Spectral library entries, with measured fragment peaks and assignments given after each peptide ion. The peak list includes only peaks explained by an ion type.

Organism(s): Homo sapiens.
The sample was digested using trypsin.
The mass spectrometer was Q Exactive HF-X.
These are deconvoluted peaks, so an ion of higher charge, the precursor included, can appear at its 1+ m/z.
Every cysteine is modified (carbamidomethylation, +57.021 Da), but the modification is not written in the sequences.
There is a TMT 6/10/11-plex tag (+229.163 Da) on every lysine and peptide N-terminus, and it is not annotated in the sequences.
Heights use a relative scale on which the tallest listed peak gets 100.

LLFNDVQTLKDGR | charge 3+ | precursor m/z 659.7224
[230.170,100] whole tag
[1977.157,91] p
[232.141,87] y(2)
[832.478,57] b(5)
[1145.685,47] y(8)
[343.254,41] b(1)
[456.339,37] b(2)
[120.081,22] imm F
[315.259,21] a(1)
[175.119,18] y(1)
[1746.022,16] b(11)
[603.408,15] b(3)
[1521.826,12] y(11)
[1634.907,11] y(12)
[1046.616,10] y(7)
[158.093,8] y(1)-NH3
[101.071,7] imm Q
[918.559,7] y(6)
[717.450,7] b(4)
[1029.592,7] y(7)-NH3
[931.550,6] b(6)
[112.087,5] imm R-NH3
[377.146,5] int(FND)
Confidence in the match: 99%

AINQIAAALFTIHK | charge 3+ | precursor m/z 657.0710
[513.335,100] y(2)
[376.276,99] y(1)
[230.170,96] whole tag
[840.514,87] b(6)
[120.081,57] imm F
[769.477,56] b(5)
[911.551,48] b(7)
[110.071,43] imm H
[982.587,29] b(8)
[727.468,20] y(4)
[626.420,18] y(3)
[187.144,15] int(TI-CO)
[874.533,13] y(5)
[101.071,13] imm Q
[414.291,11] b(2)
[215.139,8] int(TI)
Confidence in the match: 99%

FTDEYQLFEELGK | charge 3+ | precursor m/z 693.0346
[433.297,100] y(2)
[722.356,86] b(4)
[136.076,68] imm Y
[1013.478,64] b(6)
[120.081,50] imm F
[885.419,41] b(5)
[230.170,36] whole tag
[546.381,32] y(3)
[593.313,28] b(3)
[376.275,25] y(1)
[1126.562,19] b(7)
[277.118,18] int(FE)
[675.424,18] y(4)
[804.468,18] y(5)
[985.483,12] a(6)
[101.071,12] imm Q
[249.123,10] int(FE-CO)
[292.129,9] int(YQ)
[951.535,9] y(6)
[857.424,8] a(5)
[259.092,8] int(EE)
[233.165,7] int(LF-CO)
[102.055,7] imm E
[261.160,6] int(LF)
[377.238,6] b(1)
[241.082,4] int(EE-H2O)
[478.286,4] b(2)
[786.456,4] y(5)-H2O
[406.161,4] int(FEE)
[657.414,4] y(4)-H2O
Confidence in the match: 99%